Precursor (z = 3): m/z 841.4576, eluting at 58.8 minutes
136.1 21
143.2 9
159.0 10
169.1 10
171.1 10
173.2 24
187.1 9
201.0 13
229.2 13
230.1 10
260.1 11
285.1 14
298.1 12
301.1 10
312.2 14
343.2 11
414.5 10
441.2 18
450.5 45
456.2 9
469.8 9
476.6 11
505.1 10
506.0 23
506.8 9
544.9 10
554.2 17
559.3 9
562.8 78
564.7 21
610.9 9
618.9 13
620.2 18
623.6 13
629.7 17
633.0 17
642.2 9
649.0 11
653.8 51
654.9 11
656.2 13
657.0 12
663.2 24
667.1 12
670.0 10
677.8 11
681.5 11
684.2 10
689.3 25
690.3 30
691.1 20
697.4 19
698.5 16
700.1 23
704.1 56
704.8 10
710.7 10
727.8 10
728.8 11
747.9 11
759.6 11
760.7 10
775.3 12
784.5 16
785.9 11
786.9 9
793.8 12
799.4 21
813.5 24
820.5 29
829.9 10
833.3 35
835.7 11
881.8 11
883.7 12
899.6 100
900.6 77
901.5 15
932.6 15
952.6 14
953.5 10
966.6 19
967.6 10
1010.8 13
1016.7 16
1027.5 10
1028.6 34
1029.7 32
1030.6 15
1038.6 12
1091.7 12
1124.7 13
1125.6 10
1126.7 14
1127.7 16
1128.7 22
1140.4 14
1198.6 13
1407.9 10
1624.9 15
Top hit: TAADLGRQPVDISAVEPASEIVKR (99%)
Mods: none
Precursor error: +0.4 ppm
Bond coverage: 8 of 23
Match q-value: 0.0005
Species: Methylorubrum extorquens
Labelled peaks: y8 = 899.6, y8(2+) = 450.5, y9 = 1028.6, y10 = 1127.7, y11 = 1198.6, y13(2+) = 700.1, y21(2+) = 1140.4, b2 = 173.2, b8 = 813.5, b11 = 1124.7, b11(2+) = 562.8, b13(2+) = 663.2, b13-H2O(2+) = 653.8, y7-H2O or y22(3+) = 784.5, precursor-H2O(3+) = 835.7, b11+i = 1125.6

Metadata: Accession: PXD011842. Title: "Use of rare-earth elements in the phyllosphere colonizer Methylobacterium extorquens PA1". Organism: Methylorubrum extorquens PA1. Conditions of this sample: strain: PA1; material: bacterial cells. Digestion protease: trypsin. Fragmentation was carried out by HCD, with Orbitrap Fusion as the instrument. Expect fragment mass errors of up to 0.5 m/z.